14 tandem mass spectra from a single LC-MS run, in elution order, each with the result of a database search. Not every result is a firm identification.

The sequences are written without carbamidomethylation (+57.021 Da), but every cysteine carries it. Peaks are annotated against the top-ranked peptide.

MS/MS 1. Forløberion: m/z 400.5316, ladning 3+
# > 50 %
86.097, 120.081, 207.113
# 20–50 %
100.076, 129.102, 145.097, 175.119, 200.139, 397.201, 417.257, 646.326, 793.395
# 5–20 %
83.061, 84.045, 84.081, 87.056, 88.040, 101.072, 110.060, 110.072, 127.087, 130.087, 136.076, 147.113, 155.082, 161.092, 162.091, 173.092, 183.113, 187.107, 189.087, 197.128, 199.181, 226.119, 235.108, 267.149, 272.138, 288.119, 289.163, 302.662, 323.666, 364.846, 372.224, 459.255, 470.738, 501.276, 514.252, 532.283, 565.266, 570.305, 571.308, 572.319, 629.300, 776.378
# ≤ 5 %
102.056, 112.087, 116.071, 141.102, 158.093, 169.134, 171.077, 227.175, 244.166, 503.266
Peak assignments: y1 +R at 175.119, y2 +N at 289.163, y3 +K at 417.257, y4 +D at 532.283, y5 +N at 646.326, y5++ at 323.666, y6 +F at 793.395, y6++ at 397.201, y7++ +F at 470.738, y8++ +S at 514.252, b2 +AT at 173.092, y1-NH3 at 158.093, y2-NH3 at 272.138, y5-NH3 at 629.300, b2-H2O at 155.082, a2 at 145.097, immonium K-NH3 at 84.081, immonium N at 87.056, immonium D at 88.040, immonium R-NH3 at 112.087, immonium F at 120.081
Likeliest peptide: ATSFFNDKNR
Chance of being right: 99%
Next best: nothing close

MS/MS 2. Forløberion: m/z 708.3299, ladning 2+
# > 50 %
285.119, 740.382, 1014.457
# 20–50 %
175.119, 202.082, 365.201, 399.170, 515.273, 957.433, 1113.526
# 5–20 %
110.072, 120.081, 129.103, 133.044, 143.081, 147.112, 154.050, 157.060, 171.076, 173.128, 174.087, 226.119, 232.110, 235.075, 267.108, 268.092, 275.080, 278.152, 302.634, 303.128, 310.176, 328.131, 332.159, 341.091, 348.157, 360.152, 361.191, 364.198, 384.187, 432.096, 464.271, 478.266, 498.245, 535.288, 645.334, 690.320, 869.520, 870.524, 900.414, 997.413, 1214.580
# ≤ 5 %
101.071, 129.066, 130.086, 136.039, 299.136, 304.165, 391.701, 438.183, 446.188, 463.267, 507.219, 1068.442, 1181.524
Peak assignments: y1 +R at 175.119, y4 +PGW at 515.273, y6 +PQ at 740.382, y7 +C at 900.414, y8 +G at 957.433, y9 +G at 1014.457, y10 +V at 1113.526, y11 +T at 1214.580, b2 +NS at 202.082, b3 +T at 303.128, y4-NH3 at 498.245, b3-H2O at 285.119, b4-H2O at 384.187, a2 at 174.087, PQ internal at 226.119, GGC internal at 275.080, immonium Q at 101.071, immonium C(cam) at 133.044
Likeliest peptide: NSTVGGCPQPGWR
Chance of being right: 99%
Next best: nothing close

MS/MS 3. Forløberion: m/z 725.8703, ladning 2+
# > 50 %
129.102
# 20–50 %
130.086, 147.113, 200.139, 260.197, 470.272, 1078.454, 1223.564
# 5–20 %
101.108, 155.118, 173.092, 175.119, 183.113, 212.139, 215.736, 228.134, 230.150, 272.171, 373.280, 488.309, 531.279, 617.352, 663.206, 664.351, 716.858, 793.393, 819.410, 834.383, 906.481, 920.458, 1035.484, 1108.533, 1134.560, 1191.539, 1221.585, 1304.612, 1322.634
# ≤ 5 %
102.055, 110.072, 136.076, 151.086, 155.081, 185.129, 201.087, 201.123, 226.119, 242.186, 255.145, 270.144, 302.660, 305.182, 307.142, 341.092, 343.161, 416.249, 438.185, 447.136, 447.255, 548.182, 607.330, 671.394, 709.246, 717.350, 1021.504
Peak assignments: y1 +K at 147.113, y2 +L at 260.197, y3 +I at 373.280, y4 +D at 488.309, y5 +E at 617.352, y7 +SD at 819.410, y8 +T at 920.458, y9 +D at 1035.484, y10 +V at 1134.560, y11 +S at 1221.585, y12 +T at 1322.634, b2 +KT at 230.150, b4 +SV at 416.249, b5 +D at 531.279, b8 +TSD at 834.383, b10 +ED at 1078.454, b11 +I at 1191.539, b12 +L at 1304.612, y1-H2O at 129.102, y1-NH3 at 130.086, y2-H2O at 242.186, b2-H2O at 212.139, a1 at 101.108, precursor-H2O++ at 716.858, precursor-NH3++ at 717.350, SDED internal at 447.136, immonium E at 102.055
Likeliest peptide: KTSVDTSDEDILK
Chance of being right: 99%
Next best: nothing close
Apparently also in the isolation window: NIDSDLEGHPTPR, 2+, precursor 725.85. Ions: y1 at 175.119, b2 at 228.134, y2 at 272.171, b3 at 343.161, y4 at 470.272, y5 at 607.330, y6 at 664.351, y7 at 793.393, y8 at 906.481, y9 at 1021.504, y10 at 1108.533, y11 at 1223.564

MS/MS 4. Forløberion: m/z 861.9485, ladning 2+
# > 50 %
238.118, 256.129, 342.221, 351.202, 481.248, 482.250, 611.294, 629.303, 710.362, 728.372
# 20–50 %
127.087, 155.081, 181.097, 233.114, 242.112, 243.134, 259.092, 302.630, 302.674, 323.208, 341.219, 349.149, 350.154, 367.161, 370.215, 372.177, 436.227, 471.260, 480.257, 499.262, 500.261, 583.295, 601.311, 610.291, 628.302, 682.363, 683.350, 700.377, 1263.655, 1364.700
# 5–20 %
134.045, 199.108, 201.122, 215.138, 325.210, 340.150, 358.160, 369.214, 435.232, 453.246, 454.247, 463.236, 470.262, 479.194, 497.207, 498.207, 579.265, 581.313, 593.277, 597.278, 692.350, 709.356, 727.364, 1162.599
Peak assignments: y10 at 1162.599, y11 +T at 1263.655, y12 +T at 1364.700, b3-H2O at 242.112
Likeliest peptide: ASTVTTSDLTNESLRK
Chance of being right: 60%
Next best: nothing close

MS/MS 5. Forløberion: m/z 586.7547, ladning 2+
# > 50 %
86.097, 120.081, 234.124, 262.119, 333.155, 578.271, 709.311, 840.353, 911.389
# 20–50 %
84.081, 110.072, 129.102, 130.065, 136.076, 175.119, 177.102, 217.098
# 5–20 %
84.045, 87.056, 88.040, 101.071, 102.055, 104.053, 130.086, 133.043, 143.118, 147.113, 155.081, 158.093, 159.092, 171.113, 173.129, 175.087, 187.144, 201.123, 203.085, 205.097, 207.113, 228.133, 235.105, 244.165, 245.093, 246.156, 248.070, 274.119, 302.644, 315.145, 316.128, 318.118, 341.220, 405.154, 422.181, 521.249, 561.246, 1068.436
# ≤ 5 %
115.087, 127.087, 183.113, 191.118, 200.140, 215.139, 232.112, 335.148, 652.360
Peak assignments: y1 +R at 175.119, y2 +C at 335.148, y3 +S at 422.181, y4 +V at 521.249, y5 +G at 578.271, y6 +M at 709.311, y7 +M at 840.353, y8 +A at 911.389, b2 +NF at 262.119, b3 +A at 333.155, y1-NH3 at 158.093, y3-NH3 at 405.154, y5-NH3 at 561.246, b2-NH3 at 245.093, b3-H2O at 315.145, b3-NH3 at 316.128, a1 at 87.056, a2 at 234.124, AM internal at 203.085, SC internal at 248.070, immonium M at 104.053, immonium F at 120.081, immonium C(cam) at 133.043
Likeliest peptide: NFAMMGVSCR
Chance of being right: 99%
Next best: nothing close

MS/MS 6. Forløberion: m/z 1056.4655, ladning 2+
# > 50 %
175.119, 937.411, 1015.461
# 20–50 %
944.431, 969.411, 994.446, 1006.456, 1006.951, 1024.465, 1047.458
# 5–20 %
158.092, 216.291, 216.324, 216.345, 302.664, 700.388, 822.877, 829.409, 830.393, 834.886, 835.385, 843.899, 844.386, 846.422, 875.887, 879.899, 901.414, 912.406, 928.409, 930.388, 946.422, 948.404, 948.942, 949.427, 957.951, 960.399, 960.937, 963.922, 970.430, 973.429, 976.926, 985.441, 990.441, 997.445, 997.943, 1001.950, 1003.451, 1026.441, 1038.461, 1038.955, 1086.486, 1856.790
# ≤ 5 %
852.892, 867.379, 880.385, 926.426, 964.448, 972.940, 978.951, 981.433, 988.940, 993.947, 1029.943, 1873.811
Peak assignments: y1 +R at 175.119, b7 at 829.409, b8 +D at 944.431, b16++ at 969.411, y1-NH3 at 158.092, y8-CH4SO at 948.404, y14-H2O++ at 875.887, y16-NH3++ at 990.441, b8-H2O at 926.426, b16-CH4SO at 1873.811, b16-H2O++ at 960.399, precursor-CH4SO++ at 1024.465, precursor-H2O++ at 1047.458
Likeliest peptide: DLDESLRDRFPGCM[Oxidation]NDR
Chance of being right: 60%
Next best: nothing close

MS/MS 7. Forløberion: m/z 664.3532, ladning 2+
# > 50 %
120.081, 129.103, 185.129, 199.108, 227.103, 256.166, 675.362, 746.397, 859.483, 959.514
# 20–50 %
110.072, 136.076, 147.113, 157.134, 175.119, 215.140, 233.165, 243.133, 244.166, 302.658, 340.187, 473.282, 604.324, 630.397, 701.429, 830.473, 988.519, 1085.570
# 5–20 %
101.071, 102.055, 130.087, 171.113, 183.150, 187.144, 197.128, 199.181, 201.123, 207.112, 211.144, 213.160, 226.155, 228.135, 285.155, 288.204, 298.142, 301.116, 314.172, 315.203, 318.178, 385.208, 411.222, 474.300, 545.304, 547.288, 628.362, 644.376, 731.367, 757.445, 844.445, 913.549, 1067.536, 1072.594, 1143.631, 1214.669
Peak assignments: y1 +R at 175.119, y2 +L at 288.204, y4 +GQ at 473.282, y5 +M at 604.324, y6 +A at 675.362, y7 +A at 746.397, y8 +L at 859.483, y9 +E at 988.519, y10 +P at 1085.570, b2 +LE at 243.133, b3 +P at 340.187, a2 at 215.140, LAA internal at 256.166, ELA internal at 314.172, ELAA internal at 385.208, PELA internal at 411.222, immonium Q at 101.071, immonium E at 102.055
Likeliest peptide: LEPELAAMGQLR
Chance of being right: 99%
Next best: nothing close
Apparently also in the isolation window: GDLGAGVLVNLNGK, 2+, precursor 663.87. Ions: y1 at 147.113, y3 at 318.178, y5 at 545.304, y6 at 644.376, y9 at 913.549

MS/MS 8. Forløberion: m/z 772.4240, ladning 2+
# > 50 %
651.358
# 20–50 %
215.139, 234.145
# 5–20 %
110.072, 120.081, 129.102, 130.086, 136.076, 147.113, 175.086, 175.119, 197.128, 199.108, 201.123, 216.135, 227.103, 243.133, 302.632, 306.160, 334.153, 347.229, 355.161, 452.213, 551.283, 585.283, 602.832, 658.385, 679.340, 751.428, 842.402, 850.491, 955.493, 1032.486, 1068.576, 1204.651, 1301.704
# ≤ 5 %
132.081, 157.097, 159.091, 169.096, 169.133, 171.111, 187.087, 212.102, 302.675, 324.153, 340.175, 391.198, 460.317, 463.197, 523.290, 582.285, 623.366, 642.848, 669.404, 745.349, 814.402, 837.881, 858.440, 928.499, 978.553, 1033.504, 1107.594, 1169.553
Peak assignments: y1 +K at 147.113, y2 +S at 234.145, y3 +L at 347.229, y4 +I at 460.317, y5 +Y at 623.366, y6 +Q at 751.428, y7 +V at 850.491, y8 +Q at 978.553, y9 +E at 1107.594, y10 +P at 1204.651, y10++ at 602.832, y11 +P at 1301.704, y11++ at 651.358, b2 +EL at 243.133, y1-H2O at 129.102, y1-NH3 at 130.086, y2-H2O at 216.135, y11-NH3++ at 642.848, a2 at 215.139, PE-CO internal at 199.108, LS internal at 201.123, PE internal at 227.103, PPE internal at 324.153, PEQ internal at 355.161, VQY internal at 391.198, PPEQ internal at 452.213, PPEQV internal at 551.283, PEQVQ internal at 582.285, PPEQVQ internal at 679.340, PEQVQY internal at 745.349, immonium Y at 136.076
Likeliest peptide: ELPPEQVQYILSK
Chance of being right: 99%
Next best: nothing close

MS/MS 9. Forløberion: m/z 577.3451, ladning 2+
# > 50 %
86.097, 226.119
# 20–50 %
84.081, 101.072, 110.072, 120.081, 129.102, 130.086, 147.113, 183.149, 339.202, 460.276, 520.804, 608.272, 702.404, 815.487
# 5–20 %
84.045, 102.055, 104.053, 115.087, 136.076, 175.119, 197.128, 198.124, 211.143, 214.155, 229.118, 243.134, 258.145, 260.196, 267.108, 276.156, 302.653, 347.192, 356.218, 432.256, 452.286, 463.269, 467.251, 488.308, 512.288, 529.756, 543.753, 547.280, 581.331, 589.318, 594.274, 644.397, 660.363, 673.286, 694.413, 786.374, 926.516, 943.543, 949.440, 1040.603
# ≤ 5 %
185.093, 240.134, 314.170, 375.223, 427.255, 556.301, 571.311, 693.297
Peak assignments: y1 +K at 147.113, y2 +E at 276.156, y3 +A at 347.192, y4 +L at 460.276, y5 +E at 589.318, y6 +L at 702.404, y7 +I at 815.487, y8 +Q at 943.543, y9 +P at 1040.603, y9++ at 520.804, b2 +LP at 211.143, b3 +Q at 339.202, b4 +I at 452.286, b6 +LE at 694.413, y1-H2O at 129.102, y1-NH3 at 130.086, y2-H2O at 258.145, y5-H2O at 571.311, y8-NH3 at 926.516, y8-H2O++ at 463.269, y9-NH3++ at 512.288, a2 at 183.149, PQ-CO internal at 198.124, PQ internal at 226.119, LE internal at 243.134, ELA internal at 314.170, ILE internal at 356.218, LELA internal at 427.255, PQILE internal at 581.331, immonium E-H2O at 84.045, immonium K-NH3 at 84.081, immonium L/I at 86.097, immonium Q at 101.072, immonium E at 102.055
Likeliest peptide: LPQILELAEK
Chance of being right: 99%
Next best: nothing close
Apparently also in the isolation window: TREGNDLYHEMITTGVIDLK, 4+, precursor 577.04. Ions: y2 at 260.196, y3 at 375.223, y4 at 488.308, y6 at 644.397, b6 at 673.286, b7 at 786.374, b8 at 949.440

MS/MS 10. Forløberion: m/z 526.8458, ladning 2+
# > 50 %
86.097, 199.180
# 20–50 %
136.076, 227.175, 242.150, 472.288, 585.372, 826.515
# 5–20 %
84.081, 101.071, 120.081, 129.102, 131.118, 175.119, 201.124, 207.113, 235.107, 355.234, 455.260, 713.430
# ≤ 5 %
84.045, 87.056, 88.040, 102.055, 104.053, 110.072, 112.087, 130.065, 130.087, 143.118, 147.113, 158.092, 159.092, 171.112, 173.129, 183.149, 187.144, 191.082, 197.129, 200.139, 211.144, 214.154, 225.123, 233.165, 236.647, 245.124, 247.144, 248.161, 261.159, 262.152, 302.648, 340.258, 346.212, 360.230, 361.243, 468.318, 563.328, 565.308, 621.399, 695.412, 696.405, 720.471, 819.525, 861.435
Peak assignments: y1 +R at 175.119, y2 +S at 262.152, y4 +PL at 472.288, y4++ at 236.647, y5 +I at 585.372, y6 +Q at 713.430, y7 +L at 826.515, b2 +LI at 227.175, b3 +L at 340.258, b4 +Q at 468.318, y1-NH3 at 158.092, y2-NH3 at 245.124, y4-NH3 at 455.260, y6-NH3 at 696.405, a2 at 199.180, LS-CO internal at 173.129, IP-CO internal at 183.149, LS internal at 201.124, IP internal at 211.144, LQ-CO internal at 214.154, LQ internal at 242.150, ILQ internal at 355.234, immonium Q-NH3 at 84.045, immonium L/I at 86.097, immonium Q at 101.071, immonium R-NH3 at 112.087
Likeliest peptide: LILQIPLSR
Chance of being right: 99%
Next best: nothing close

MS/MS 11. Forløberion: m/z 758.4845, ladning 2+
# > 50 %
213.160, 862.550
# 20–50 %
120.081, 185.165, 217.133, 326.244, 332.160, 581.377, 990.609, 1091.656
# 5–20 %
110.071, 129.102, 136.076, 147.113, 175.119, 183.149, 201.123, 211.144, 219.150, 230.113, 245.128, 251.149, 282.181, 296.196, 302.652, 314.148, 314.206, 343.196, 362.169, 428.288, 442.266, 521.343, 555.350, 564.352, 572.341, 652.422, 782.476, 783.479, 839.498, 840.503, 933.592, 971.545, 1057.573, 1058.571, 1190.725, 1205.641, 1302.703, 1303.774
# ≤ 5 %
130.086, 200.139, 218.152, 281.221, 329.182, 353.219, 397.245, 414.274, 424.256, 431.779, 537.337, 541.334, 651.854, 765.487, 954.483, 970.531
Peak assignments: y1 +R at 175.119, y5 at 581.377, y8 +PIA at 862.550, y8++ at 431.779, y9 +A at 933.592, y10 +G at 990.609, y11 +T at 1091.656, y12 +V at 1190.725, b2 +LV at 213.160, b3 +L at 326.244, y5-NH3 at 564.352, a2 at 185.165, PI-CO internal at 183.149, VT internal at 201.123, PI internal at 211.144, TGA internal at 230.113, API internal at 282.181, LVT-H2O internal at 296.196, LVT internal at 314.206, VTGA internal at 329.182, APIA internal at 353.219
Likeliest peptide: LVLVTGAPIAPPVLR
Chance of being right: 99%
Next best: nothing close

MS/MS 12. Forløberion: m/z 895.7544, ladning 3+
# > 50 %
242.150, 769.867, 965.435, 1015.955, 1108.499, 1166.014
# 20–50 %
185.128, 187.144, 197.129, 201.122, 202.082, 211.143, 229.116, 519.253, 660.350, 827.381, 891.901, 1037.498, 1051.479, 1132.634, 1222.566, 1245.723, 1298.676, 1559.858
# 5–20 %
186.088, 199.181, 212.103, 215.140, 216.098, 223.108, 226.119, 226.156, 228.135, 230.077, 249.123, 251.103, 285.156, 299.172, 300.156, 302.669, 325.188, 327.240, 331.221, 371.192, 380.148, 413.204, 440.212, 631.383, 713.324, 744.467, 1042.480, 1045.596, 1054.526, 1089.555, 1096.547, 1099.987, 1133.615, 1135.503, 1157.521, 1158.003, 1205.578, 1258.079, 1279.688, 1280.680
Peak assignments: y2 +RR at 331.221, y8 at 1037.498, y8++ at 519.253, y11++ +CID at 713.324, y12++ +L at 769.867, y13++ +D at 827.381, y14++ +E at 891.901, y15++ +F at 965.435, y16++ +T at 1015.955, y17++ +A at 1051.479, y18++ +N at 1108.499, y19++ +D at 1166.014, y20++ +L at 1222.566, y21++ +A at 1258.079, b3 +VAA at 242.150, y9-NH3 at 1135.503, y17-H2O++ at 1042.480, y18-NH3++ at 1099.987, AL internal at 185.128, NA internal at 186.088, LD-CO internal at 201.122, DN-CO internal at 202.082, LD internal at 229.116, DN internal at 230.077, TF internal at 249.123, ALD internal at 300.156, AALD internal at 371.192
Likeliest peptide: VAALDNATFEDLCIDVYDEAERR
Chance of being right: 99%
Next best: nothing close

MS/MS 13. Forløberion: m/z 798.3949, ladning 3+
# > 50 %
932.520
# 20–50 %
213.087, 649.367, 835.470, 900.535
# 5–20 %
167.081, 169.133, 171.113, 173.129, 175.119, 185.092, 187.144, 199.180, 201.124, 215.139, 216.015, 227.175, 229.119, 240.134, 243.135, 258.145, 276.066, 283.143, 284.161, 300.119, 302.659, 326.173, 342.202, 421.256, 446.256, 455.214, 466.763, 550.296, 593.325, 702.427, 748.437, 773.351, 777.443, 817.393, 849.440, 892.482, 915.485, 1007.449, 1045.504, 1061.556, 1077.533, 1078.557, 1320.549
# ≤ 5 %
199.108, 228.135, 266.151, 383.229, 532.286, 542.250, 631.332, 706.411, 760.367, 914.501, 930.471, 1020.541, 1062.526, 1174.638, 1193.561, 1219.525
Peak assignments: y1 +R at 175.119, y3 +FV at 421.256, y4 +E at 550.296, y5 +V at 649.367, y6 +V at 748.437, y7 +S at 835.470, y8 +P at 932.520, y8++ at 466.763, y9 +E at 1061.556, y10 +L at 1174.638, b2 +LI at 227.175, b3 +D at 342.202, b8 at 773.351, b10 +FS at 1007.449, b12 +PD at 1219.525, y4-H2O at 532.286, y8-H2O at 914.501, y8-NH3 at 915.485, a2 at 199.180, SP-H2O internal at 167.081, SP internal at 185.092, ID-CO internal at 201.124, PD internal at 213.087, LE-CO internal at 215.139, ID internal at 229.119, LE internal at 243.135, PSV-H2O internal at 266.151, PSV internal at 284.161, SPD internal at 300.119, PDL internal at 326.173, PSVV internal at 383.229, PDLE internal at 455.214
Likeliest peptide: LIDADGGMFSPDLEPSVVEFVR
Chance of being right: 99%
Next best: nothing close

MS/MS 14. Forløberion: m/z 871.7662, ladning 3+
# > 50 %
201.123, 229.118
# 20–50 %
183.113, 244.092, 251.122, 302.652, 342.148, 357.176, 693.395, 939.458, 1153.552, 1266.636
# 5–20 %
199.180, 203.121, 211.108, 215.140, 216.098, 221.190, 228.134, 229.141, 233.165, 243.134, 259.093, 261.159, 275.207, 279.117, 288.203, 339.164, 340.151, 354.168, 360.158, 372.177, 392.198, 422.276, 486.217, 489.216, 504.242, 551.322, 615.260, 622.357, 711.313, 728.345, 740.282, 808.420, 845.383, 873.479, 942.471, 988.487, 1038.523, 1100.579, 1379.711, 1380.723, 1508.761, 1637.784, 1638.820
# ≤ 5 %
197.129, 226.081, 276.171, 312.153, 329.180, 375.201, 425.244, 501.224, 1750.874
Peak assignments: y2 +KK at 275.207, y3 +F at 422.276, y4 +E at 551.322, y5 +A at 622.357, y6 +A at 693.395, y7 +D at 808.420, y8 +M at 939.458, y9 +V at 1038.523, y10 +D at 1153.552, y11 +L at 1266.636, y12 +I at 1379.711, y13 +E at 1508.761, y14 +E at 1637.784, y15 +L at 1750.874, b2 +EV at 229.118, b3 +M at 360.158, y17-H2O++ at 988.487, b2-H2O at 211.108, b3-H2O at 342.148, b4-H2O at 489.216, b7-H2O at 845.383, a2 at 201.123, EL-CO internal at 215.140, NE-CO internal at 216.098, NE-H2O internal at 226.081, LN internal at 228.134, FL-CO internal at 233.165, EL internal at 243.134, NE internal at 244.092, MF-CO internal at 251.122, EE internal at 259.093, FL internal at 261.159, FK internal at 276.171, MF internal at 279.117, LNE-H2O internal at 339.164, ELE-H2O internal at 354.168, LNE internal at 357.176, ELE internal at 372.177, FLN internal at 375.201, MFL internal at 392.198, NELE internal at 486.217, FLNE internal at 504.242, y12 isotope at 1380.723
Likeliest peptide: EVMFLNELEEILDVMDAAEFKK
Chance of being right: 99%
Next best: nothing close

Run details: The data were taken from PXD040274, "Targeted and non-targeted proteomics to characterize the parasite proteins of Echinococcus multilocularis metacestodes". Organism(s): Echinococcus multilocularis. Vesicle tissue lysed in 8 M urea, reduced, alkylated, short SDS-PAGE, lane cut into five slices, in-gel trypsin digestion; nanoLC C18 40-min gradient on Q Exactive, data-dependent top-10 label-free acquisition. Recorded for this sample: material: metacestode vesicle tissue; method: nanoLC C18, Q Exactive, data-dependent label-free. For digestion, trypsin was used. Dissociation method: HCD.